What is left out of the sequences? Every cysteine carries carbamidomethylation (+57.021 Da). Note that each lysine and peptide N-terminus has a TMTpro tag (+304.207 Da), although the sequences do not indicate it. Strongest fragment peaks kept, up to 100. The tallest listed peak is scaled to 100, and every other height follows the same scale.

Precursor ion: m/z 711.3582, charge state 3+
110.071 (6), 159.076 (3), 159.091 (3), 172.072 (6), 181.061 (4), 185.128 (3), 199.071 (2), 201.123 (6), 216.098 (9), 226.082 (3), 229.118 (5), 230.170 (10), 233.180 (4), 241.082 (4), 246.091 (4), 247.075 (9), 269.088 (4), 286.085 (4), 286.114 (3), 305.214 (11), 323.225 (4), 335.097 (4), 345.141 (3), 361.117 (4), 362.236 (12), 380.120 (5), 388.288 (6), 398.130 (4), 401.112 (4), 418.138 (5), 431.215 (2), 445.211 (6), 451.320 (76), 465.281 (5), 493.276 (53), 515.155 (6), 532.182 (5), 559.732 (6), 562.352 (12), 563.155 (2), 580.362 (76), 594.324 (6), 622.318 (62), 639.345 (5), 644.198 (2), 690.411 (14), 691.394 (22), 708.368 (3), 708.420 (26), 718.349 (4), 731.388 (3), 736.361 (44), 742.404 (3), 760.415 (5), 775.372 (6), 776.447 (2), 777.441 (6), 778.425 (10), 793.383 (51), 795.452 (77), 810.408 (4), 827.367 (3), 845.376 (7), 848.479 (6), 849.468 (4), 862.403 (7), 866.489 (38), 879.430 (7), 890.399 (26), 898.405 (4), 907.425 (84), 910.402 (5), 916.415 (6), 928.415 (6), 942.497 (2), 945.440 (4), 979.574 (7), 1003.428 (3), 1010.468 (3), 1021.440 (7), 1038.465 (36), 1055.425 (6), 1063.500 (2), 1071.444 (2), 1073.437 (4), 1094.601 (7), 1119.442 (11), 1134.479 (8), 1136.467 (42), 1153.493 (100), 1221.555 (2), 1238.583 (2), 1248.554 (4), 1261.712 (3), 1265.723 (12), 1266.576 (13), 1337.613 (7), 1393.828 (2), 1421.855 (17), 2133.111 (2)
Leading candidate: GMENGNMDLASQEK
Probability: 99%
Other candidates: n/a
PTMs: only the fixed ones
Formula: C75[13C]14H148N20[15N]4O31S2
Explained intensity: 81%
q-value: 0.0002
Protein: Oxysterol-binding protein (Osbpl2, A6KMB6)
Position in protein: 413-426
Protein's organism: Rattus norvegicus
Residues the ladder does not order: none
Peak identities: 159.08 internal AS, 172.07 internal NG, 185.13 internal LA, 201.12 internal DL-CO, 216.10 internal SQ, 229.12 internal DL, 246.09 internal NM, 247.08 internal MD, 286.11 internal NGN, 305.21 whole tag, 345.14 internal SQE, 361.12 internal NMD, 362.24 b(1), 418.14 internal GNMD, 451.32 y(1), 465.28 a(2), 493.28 b(2), 562.35 y(2)-H2O, 580.36 y(2), 594.32 a(3), 622.32 b(3), 690.41 y(3)-H2O, 691.39 y(3)-NH3, 708.37 a(4), 708.42 y(3), 718.35 b(4)-H2O, 736.36 b(4), 775.37 b(5)-H2O, 777.44 y(4)-H2O, 778.43 y(4)-NH3, 793.38 b(5), 795.45 y(4), 848.48 y(5)-H2O, 849.47 y(5)-NH3, 866.49 y(5), 879.43 a(6), 890.40 b(6)-NH3, 907.43 b(6), 979.57 y(6), 1010.47 a(7), 1021.44 b(7)-NH3, 1038.47 b(7), 1094.60 y(7), 1136.47 b(8)-NH3, 1153.49 b(8), 1238.58 a(9), 1266.58 b(9), 1337.61 b(10)

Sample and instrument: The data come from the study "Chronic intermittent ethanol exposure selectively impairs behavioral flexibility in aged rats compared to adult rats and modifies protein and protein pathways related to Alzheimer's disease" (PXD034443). The specimen is from Rattus norvegicus. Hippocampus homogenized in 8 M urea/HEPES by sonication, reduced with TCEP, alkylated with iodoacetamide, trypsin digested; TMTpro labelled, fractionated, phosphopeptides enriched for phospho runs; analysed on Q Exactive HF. Sample details: material: hippocampus; time: young adult (8 weeks old at start); tmt mix: ethanol gavage and water gavage rats; fraction: 17. The digesting enzyme was trypsin. Recorded on Q Exactive HF.